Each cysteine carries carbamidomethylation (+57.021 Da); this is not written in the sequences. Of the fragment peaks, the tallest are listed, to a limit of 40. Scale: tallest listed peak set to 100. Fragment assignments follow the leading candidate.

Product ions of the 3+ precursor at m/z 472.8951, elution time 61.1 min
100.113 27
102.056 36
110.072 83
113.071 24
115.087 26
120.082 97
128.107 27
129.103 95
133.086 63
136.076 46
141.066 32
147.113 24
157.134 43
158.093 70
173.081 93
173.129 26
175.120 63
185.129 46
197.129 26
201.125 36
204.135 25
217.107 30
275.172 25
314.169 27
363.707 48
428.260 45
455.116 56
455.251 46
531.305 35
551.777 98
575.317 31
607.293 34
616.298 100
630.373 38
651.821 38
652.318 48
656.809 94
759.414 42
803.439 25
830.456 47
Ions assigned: imm E 102.056; imm F 120.082; a(2) 158.093; y(1) 175.120; y(5)++ 363.707; y(8)++ 551.777; y(9)-H2O++ 607.293; y(9)++ 616.298; y(10)++ 651.821; y(10)++ iso1 652.318
Ranked matches:
1. NAENFDRFFTR: 0.99
Elemental formula: C63H89N19O19; Calculated mass: 1415.6582 Da; Error: +3.7 ppm; Intensity explained: 33%; Bonds covered: 5 of 10; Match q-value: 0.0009

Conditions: Organisms in this study: Homo sapiens and Mus musculus. Experimental condition: material: cortex; genotype: wild type; treatment: immunoprecipitation with anti-CUL3; time: adult; extract: immunoprecipitate. Digestion enzyme: trypsin. Acquisition: HCD on Q Exactive.